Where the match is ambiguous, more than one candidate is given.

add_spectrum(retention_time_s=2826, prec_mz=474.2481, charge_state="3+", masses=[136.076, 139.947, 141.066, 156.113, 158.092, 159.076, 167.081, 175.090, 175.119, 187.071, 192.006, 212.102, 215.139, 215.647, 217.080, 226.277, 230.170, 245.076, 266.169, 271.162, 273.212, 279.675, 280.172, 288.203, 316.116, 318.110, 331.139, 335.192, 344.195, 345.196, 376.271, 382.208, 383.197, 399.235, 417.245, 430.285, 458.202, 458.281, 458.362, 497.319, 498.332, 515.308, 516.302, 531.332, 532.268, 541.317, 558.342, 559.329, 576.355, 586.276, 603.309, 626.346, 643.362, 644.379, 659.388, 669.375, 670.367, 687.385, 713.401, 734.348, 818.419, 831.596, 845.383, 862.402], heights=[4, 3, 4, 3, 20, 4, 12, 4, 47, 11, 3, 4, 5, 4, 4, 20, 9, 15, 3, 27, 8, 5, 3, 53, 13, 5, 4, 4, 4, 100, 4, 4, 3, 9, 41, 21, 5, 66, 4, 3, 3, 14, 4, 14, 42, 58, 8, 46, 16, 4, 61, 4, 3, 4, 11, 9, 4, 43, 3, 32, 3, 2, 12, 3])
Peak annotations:
mz,ion
158.09,y1-NH3
159.08,int. AD-CO
175.12,y1
187.07,int. AD
215.14,int. LT
217.08,int. DE-CO
230.17,tag ion
245.08,int. DE
288.20,y2
316.12,int. ADE
318.11,int. MAD
345.20,b1
399.24,y3-H2O
417.25,y3
430.29,a2
458.28,b2
531.33,a3
532.27,y4
541.32,b3-H2O
559.33,b3
586.28,y5-NH3
603.31,y5
659.39,a4
669.38,b4-H2O
687.39,b4
734.35,y6
818.42,b5
845.38,y7-NH3
862.40,y7
Putative peptide: [TMT6plex]-DLTQMADELR (very high, 99%)
Mods: a TMT 6/10/11-plex tag on the N-terminus
Chemical formula: C56[13C]4H102N15[15N]O21S
Monoisotopic mass: 1419.7231 Da
Precursor mass error: -0.4 ppm
Intensity explained: 79%
Bond coverage: 9 of 9
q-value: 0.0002
Source protein: N-alpha-acetyltransferase 10 (NAA10, P41227)
Protein positions: 150-159
Taxon: Homo sapiens

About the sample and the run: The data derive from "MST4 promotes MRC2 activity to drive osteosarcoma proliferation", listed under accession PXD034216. Organism(s): Homo sapiens. Digestion protease: trypsin. For these measurements the instrument was Orbitrap Fusion and fragmentation was done by HCD.